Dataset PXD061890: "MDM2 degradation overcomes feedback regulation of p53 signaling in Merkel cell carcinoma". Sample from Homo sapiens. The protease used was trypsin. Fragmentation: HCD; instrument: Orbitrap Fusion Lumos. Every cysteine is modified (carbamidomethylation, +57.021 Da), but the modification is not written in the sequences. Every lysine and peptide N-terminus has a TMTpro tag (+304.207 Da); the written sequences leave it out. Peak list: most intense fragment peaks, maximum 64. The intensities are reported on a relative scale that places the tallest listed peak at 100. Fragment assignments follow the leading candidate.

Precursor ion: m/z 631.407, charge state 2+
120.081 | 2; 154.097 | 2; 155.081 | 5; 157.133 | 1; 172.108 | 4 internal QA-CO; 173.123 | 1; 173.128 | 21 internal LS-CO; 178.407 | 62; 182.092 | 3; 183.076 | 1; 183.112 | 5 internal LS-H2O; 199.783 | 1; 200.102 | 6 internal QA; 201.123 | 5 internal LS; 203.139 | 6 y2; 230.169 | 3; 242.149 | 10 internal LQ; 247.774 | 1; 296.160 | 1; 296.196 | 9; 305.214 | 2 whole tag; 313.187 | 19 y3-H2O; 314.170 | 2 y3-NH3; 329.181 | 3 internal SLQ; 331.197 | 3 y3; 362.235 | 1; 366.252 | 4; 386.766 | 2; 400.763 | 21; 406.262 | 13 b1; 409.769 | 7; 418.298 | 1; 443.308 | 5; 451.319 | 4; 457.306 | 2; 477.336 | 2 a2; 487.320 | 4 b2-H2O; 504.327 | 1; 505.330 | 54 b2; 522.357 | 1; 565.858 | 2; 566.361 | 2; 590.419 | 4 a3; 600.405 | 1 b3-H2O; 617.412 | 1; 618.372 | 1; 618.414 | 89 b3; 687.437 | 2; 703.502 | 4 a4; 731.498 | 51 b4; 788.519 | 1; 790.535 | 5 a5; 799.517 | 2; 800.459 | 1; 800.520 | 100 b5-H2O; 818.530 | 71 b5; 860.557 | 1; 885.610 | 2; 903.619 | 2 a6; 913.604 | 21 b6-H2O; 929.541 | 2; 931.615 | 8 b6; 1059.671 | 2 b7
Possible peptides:
1) TVLLSLQAL (moderate, 70%)
2) TVLLSIQAL (very weak, 30%)
Mass alone cannot separate the I and L versions.